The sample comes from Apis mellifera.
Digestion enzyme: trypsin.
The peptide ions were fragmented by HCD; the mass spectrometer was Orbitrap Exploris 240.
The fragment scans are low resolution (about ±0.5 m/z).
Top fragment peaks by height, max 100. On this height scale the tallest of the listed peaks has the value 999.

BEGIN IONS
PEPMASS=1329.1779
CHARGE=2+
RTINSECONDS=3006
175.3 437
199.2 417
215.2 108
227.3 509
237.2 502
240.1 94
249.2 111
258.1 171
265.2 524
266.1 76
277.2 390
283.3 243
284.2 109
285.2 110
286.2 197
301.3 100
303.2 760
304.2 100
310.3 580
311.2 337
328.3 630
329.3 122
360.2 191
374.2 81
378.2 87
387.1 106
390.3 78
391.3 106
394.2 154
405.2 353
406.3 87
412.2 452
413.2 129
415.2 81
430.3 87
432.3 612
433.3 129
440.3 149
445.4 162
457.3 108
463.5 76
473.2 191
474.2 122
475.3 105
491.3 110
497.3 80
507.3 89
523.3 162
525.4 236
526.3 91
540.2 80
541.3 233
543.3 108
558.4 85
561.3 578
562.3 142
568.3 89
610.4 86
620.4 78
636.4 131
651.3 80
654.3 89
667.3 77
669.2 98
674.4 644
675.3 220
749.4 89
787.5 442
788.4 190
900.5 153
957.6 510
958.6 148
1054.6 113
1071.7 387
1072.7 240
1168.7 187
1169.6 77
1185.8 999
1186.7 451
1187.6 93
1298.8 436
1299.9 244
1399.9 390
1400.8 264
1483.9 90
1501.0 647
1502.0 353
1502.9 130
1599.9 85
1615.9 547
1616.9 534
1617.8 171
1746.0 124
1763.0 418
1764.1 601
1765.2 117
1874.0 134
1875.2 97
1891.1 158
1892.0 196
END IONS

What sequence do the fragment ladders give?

From precursor m/z 1329.1779 and charge 2+, the neutral mass comes to 2656.341 Da.

With water plus a proton (19.018) as the starting point, the y ladder from the C-terminus reads:
y1 175.3: +156.3 = R
y2 303.2: +127.9 = K/Q
y3 432.3: +129.1 = E
y4 561.3: +129.0 = E
y5 674.4: +113.1 = L/I
y6 787.5: +113.1 = L/I
y7 900.5: +113.0 = L/I
y8 957.6: +57.1 = G
y9 1071.7: +114.1 = N
y10 1185.8: +114.1 = N
y11 1298.8: +113.0 = L/I
y12 1399.9: +101.1 = T
y13 1501.0: +101.1 = T
y14 1615.9: +114.9 = D
y15 1763.0: +147.1 = F
y16 1891.1: +128.1 = K/Q
Delta (MH+ - last y): 766.2 = an unassigned stretch

For the b series, read from the N-terminus and start from a proton (1.007):
b2 227.3: +226.3 = tentatively E + P, or L/I + L/I, order unknown
b3 328.3: +101.0 = T
b4 491.3: +163.0 = Y

The complement of y 1891.1 lies 276.0 from b 491.3: tentatively E + F, or E + M(+15.99), or L/I + Y, order unknown

The steps fix [226.3 Da]TY[276.0 Da](K/Q)FDTTLNNGLLLEE(K/Q)R, where a mass stands for residues that they leave open. I and L are not distinguished.

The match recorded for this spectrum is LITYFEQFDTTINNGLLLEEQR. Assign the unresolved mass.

LI weighs 226.168, for the gap of 226.3.
FE weighs 276.111, for the gap of 276.0.
Total: 2656.338 Da calculated, 2656.341 Da from the precursor.

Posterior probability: 99%
Peak identities: [(175.3, "y1"), (199.2, "a2"), (227.3, "b2"), (285.2, "y2-H2O"), (286.2, "y2-NH3"), (303.2, "y2"), (310.3, "b3-H2O"), (328.3, "b3"), (415.2, "y3-NH3"), (432.3, "y3"), (433.3, "y3 isotope"), (463.5, "a4"), (491.3, "b4"), (543.3, "y4-H2O"), (561.3, "y4"), (562.3, "y4 isotope"), (610.4, "a5"), (620.4, "b5-H2O"), (674.4, "y5"), (675.3, "y5 isotope"), (749.4, "b6-H2O"), (787.5, "y6"), (788.4, "y6 isotope"), (900.5, "y7"), (957.6, "y8"), (958.6, "y8 isotope"), (1054.6, "y9-NH3"), (1071.7, "y9"), (1072.7, "y9 isotope"), (1168.7, "y10-NH3"), (1169.6, "y10-NH3 isotope"), (1185.8, "y10"), (1186.7, "y10 isotope"), (1298.8, "y11"), (1299.9, "y11 isotope"), (1399.9, "y12"), (1400.8, "y12 isotope"), (1483.9, "y13-NH3"), (1501.0, "y13"), (1502.0, "y13 isotope"), (1615.9, "y14"), (1616.9, "y14 isotope"), (1763.0, "y15"), (1874.0, "y16-NH3"), (1891.1, "y16"), (1892.0, "y16 isotope")]